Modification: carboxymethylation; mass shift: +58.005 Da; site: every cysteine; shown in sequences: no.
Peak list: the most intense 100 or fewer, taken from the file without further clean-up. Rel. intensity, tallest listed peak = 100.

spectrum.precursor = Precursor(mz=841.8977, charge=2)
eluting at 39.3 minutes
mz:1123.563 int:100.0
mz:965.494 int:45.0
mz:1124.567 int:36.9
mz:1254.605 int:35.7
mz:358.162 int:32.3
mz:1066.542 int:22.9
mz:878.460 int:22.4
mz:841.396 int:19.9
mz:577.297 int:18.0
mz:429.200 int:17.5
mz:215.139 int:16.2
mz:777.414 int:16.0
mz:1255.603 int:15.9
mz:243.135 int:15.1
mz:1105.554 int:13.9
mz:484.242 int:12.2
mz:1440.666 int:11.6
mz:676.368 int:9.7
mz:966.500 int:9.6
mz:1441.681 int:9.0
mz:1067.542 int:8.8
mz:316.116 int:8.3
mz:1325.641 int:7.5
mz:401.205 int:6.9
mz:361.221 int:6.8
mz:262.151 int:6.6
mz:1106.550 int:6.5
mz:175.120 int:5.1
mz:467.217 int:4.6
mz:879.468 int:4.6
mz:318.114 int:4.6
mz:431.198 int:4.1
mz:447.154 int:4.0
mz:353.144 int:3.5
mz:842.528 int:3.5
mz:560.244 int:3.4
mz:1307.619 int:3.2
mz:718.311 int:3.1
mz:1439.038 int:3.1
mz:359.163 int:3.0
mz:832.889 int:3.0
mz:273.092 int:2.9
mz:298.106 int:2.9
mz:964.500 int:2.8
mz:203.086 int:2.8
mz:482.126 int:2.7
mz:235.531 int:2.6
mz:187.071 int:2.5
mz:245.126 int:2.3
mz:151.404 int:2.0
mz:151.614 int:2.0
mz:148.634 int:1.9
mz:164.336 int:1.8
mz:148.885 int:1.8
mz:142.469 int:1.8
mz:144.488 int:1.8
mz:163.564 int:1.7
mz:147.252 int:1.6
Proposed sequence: LEDAMGTSTTVSEVSR
Estimated confidence: firm
Runners-up: none in contention
Modifications: none
Formula: C67H115N19O29S
Calculated mass: 1681.7829 Da
Precursor mass error: -1.2 ppm
Explained intensity: 87%
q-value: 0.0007
Source protein: Paramyosin (MEDL_24660, A0A8S3RM96)
Residues: 76-91
Residues the ladder does not order: L1-E2, S12-E13
Assignments: 175.120 (y1); 187.071 (int(DA)); 203.086 (int(AM)); 215.139 (a2); 243.135 (b2); 245.126 (y2-NH3); 262.151 (y2); 298.106 (int(EDA-H2O)); 316.116 (int(EDA)); 318.114 (int(DAM)); 358.162 (b3); 359.163 (b3 isotope); 361.221 (y3); 401.205 (a4); 429.200 (b4); 447.154 (int(EDAM)); 560.244 (b5); 577.297 (y5); 676.368 (y6); 718.311 (b7); 777.414 (y7); 832.889 (precursor-H2O++); 878.460 (y8); 879.468 (y8 isotope); 965.494 (y9); 966.500 (y9 isotope); 1066.542 (y10); 1067.542 (y10 isotope); 1105.554 (y11-H2O); 1106.550 (y11-H2O isotope); 1123.563 (y11); 1124.567 (y11 isotope); 1254.605 (y12); 1255.603 (y12 isotope); 1325.641 (y13); 1440.666 (y14); 1441.681 (y14 isotope)

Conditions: Source organism: Mytilus edulis. Digestion enzyme: trypsin. The spectra were recorded on Orbitrap Fusion.